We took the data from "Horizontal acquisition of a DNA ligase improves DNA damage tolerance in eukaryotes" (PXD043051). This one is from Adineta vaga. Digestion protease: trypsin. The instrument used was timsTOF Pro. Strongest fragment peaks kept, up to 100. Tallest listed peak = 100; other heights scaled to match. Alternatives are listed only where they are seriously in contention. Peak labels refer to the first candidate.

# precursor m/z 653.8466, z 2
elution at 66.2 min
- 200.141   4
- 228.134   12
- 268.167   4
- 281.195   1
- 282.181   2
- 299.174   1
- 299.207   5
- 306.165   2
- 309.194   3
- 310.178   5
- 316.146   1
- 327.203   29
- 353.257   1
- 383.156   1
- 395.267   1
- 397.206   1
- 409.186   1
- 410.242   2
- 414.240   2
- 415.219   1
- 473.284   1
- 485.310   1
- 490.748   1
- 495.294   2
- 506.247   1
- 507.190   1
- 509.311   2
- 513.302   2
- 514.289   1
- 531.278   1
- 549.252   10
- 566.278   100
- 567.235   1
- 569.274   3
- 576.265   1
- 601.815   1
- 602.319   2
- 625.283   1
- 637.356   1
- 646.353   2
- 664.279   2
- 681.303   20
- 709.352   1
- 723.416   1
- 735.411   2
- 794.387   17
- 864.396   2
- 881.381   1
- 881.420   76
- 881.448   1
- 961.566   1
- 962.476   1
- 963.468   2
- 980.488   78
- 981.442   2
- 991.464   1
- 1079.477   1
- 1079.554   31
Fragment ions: 566.278 -> y4 | 681.303 -> y5 | 794.387 -> y6 | 881.420 -> y7 | 980.488 -> y8 | 490.748 -> y8++ | 1079.554 -> y9 | 228.134 -> b2 | 327.203 -> b3 | 513.302 -> b5 | 549.252 -> y4-NH3 | 664.279 -> y5-NH3 | 864.396 -> y7-NH3 | 962.476 -> y8-H2O | 963.468 -> y8-NH3 | 531.278 -> y9-H2O++ | 309.194 -> b3-H2O | 310.178 -> b3-NH3 | 495.294 -> b5-H2O | 200.141 -> a2 | 299.207 -> a3 | 485.310 -> a5 | 415.219 -> internal VSID | 507.190 -> internal DPYM
Call: NLVVSIDPYMR, probability 0.99
Elemental formula: C58H95N15O17S
Calculated monoisotopic mass: 1305.6751 Da
Explained intensity: 89%